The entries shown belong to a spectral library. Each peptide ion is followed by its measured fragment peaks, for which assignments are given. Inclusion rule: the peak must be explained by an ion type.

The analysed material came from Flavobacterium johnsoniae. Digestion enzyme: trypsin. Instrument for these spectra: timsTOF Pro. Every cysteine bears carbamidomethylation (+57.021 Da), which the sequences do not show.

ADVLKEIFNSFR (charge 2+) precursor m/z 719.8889
286.140 5 b3
399.225 4 b4
523.266 1 y4
577.318 2 y9^2
638.355 1 b6-18
656.360 5 b6
670.329 9 y5
783.427 7 y6
912.461 17 y7
1040.554 15 y8
1252.702 7 y10
1438.771 100 prec
Assignment confidence: 0.99

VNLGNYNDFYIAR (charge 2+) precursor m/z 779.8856
214.118 37 b2
327.204 22 b3
359.242 22 y3
498.265 16 b5
522.306 50 y4
669.381 11 y5
784.400 16 y6
898.442 100 y7
1215.554 22 y10-17
1232.573 54 y10
Assignment confidence: 0.99

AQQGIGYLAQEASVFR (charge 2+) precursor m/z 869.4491
322.190 4 y2
328.160 6 b3
385.186 5 b4
470.275 10 a5
481.242 9 b5-17
498.266 23 b5
508.287 9 y4
555.281 8 b6
579.329 6 y5
708.371 11 y6
803.443 3 a8
814.424 6 b8-17
831.434 7 b8
836.420 18 y7
902.470 6 b9
907.462 32 y8
1020.556 14 y9
1030.538 5 b10
1183.624 9 y10
1240.634 38 y11
1520.788 18 y14-18
1538.788 20 y14
1666.869 5 y15
1737.890 100 prec
Assignment confidence: 0.99